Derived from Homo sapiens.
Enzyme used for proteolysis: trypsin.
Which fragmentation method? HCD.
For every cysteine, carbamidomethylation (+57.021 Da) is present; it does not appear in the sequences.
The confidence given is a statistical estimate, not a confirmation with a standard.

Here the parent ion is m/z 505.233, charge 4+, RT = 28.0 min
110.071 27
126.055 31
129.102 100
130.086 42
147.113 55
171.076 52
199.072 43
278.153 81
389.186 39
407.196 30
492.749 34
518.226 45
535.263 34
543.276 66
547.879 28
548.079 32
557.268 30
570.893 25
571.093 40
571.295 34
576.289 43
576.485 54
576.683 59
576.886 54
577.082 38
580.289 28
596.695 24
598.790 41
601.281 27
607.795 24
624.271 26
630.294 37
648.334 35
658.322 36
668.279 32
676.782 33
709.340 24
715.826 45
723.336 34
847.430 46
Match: ESNEKDTETHAQLQEMK
Match confidence: 99%
Modified residues: none
Monoisotopic mass: 2016.9058 Da
Protein match: Coiled-coil domain-containing protein 136 (CCDC136, Q96JN2)
Location: 469-485
Protein's organism: Homo sapiens
Observed mass: 2016.903 Da
Peak annotations: [(110.071, "imm. H"), (129.102, "y1-18"), (130.086, "y1-17"), (147.113, "y1"), (199.072, "b2-18"), (278.153, "y2"), (389.186, "y3-18"), (407.196, "y3"), (492.749, "y8^2"), (518.226, "y4-17"), (535.263, "y4"), (543.276, "y9^2"), (598.790, "y10-18^2"), (601.281, "y15^3"), (607.795, "y10^2"), (630.294, "y16^3"), (648.334, "y5"), (658.322, "y11^2"), (676.782, "b12-18^2"), (715.826, "y12^2"), (847.430, "y7")]